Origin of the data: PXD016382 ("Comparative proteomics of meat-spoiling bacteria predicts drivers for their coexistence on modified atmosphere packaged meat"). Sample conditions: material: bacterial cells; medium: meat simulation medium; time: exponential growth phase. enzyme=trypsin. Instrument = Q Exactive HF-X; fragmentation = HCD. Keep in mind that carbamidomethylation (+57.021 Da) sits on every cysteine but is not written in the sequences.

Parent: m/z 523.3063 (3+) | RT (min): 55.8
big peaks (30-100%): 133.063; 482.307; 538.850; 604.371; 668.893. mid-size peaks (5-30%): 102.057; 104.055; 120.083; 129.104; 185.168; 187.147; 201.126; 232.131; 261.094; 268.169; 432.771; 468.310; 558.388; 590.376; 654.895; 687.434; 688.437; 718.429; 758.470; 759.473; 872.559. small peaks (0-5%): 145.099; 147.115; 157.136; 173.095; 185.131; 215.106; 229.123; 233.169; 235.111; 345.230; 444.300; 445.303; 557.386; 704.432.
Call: RRPMILPVIMEVN, secure
PTMs: none
Elemental formula: C69H122N20O17S2
Monoisotopic mass: 1566.8738 Da
Mass error: +14.8 ppm
Source protein: Ribonuclease J (rnjB, A0A1D2KR52)
Location: 546-558
Assignments:
668.893  b11^2+
538.850  b9^2+
133.063  y1
604.371  b10^2+
482.307  b8^2+
104.055  M immonium
232.131  y2
102.057  E immonium
261.094  internal ME
201.126  internal EV-CO
718.429  b12^2+
432.771  b7^2+
215.106  y2-NH3
229.123  internal EV